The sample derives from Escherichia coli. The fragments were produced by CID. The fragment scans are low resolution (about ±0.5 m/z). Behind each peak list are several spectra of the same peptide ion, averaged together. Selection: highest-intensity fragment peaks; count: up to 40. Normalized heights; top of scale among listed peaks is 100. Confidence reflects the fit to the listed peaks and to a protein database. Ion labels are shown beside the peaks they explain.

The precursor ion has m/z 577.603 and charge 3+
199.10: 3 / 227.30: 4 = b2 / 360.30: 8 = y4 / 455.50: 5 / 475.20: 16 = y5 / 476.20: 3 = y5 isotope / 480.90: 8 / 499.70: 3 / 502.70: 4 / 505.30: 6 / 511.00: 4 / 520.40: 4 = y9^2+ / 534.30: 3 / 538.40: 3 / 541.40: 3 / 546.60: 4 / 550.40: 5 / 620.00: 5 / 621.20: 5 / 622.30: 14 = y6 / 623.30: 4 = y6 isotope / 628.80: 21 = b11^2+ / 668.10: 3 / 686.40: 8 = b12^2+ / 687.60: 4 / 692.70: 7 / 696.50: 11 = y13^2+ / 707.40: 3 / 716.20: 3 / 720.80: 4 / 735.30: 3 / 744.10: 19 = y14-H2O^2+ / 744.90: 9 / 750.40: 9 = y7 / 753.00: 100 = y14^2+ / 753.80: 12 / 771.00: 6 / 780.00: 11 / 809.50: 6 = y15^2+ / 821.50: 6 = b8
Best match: LLLGHASEC[Carbamidomethyl]QM[Oxidation]DGAGR
Probability: 99%
Modifications: carbamidomethylation on C9 and oxidation on M11 | Chemical formula: C69H115N23O25S2 | Explained intensity: 65% | Bonds covered: 9 of 15 | Protein match: Transcriptional regulator MraZ (mraZ, P22186) | Position in protein: 76-91 | Taxon: Escherichia coli | Residues whose order the peaks leave open: G4-S7, G13-R16